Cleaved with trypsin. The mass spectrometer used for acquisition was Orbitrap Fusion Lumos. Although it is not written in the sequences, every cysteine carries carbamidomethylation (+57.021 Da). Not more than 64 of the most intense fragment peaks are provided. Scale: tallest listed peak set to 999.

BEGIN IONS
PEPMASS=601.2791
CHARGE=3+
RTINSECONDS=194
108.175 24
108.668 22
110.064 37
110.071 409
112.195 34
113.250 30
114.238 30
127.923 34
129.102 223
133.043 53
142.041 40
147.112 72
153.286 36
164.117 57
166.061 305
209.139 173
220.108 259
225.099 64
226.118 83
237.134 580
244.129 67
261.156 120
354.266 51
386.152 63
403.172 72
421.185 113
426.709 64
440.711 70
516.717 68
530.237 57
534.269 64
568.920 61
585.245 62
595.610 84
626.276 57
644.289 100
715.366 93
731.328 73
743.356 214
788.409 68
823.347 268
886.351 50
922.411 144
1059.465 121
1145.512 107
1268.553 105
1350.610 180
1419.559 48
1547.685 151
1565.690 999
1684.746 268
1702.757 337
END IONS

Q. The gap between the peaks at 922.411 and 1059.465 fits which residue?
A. The residue mass of histidine (H) is 137.059, which matches the gap of 137.054.

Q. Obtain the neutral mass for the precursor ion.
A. In daltons, 1800.815, from (m/z − 1.00728) × 3.

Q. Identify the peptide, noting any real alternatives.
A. VHSQGPHHVCELCNK
ID confidence: almost certain

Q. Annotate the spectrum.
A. 110.06 [b(2)-H2O^2], 110.07 [immonium H], 129.10 [y(1)-H2O], 133.04 [immonium C(cam)], 147.11 [y(1)], 209.14 [a(2)], 225.10 [int(HS)], 237.13 [b(2)], 244.13 [y(2)-NH3], 261.16 [y(2)], 403.17 [y(6)-H2O^2], 421.19 [y(3)], 440.71 [b(8)^2], 530.24 [y(8)^2], 534.27 [y(4)], 626.28 [b(11)-NH3^2], 715.37 [a(7)], 731.33 [y(12)-NH3^2], 743.36 [b(7)], 823.35 [y(6)], 922.41 [y(7)], 1059.47 [y(8)], 1268.55 [b(11)], 1350.61 [y(11)], 1547.69 [y(13)-H2O], 1565.69 [y(13)], 1684.75 [y(14)-H2O], 1702.76 [y(14)]

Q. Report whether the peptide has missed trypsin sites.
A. None were missed.